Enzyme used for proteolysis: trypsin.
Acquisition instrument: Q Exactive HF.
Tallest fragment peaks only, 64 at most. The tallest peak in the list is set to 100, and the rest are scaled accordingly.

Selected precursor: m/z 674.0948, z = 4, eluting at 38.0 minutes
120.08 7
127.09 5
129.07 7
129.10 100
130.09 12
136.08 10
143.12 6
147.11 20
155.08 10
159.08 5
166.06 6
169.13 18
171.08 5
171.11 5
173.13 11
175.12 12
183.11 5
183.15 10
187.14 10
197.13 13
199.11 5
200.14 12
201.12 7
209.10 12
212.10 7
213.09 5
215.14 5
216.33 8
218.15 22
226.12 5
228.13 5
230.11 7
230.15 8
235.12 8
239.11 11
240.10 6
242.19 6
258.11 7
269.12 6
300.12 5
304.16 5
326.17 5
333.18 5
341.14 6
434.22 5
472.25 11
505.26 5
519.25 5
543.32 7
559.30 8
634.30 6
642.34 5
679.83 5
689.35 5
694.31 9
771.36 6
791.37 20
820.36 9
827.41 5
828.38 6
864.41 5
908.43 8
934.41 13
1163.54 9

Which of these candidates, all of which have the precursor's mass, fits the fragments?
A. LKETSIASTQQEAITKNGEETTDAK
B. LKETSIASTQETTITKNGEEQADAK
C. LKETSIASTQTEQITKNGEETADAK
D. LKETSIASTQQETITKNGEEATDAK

The answer is D.

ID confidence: 99%
Labelled peaks:
129.10	y1-H2O
130.09	y1-NH3
147.11	y1
200.14	y2-H2O
201.12	y2-NH3
209.10	y4-NH3^2
218.15	y2
228.13	b4-NH3^2
242.19	b2
333.18	y3
434.22	y4
505.26	y5
559.30	b5
634.30	y6
689.35	y13^2
820.36	y8
934.41	y9
1163.54	y11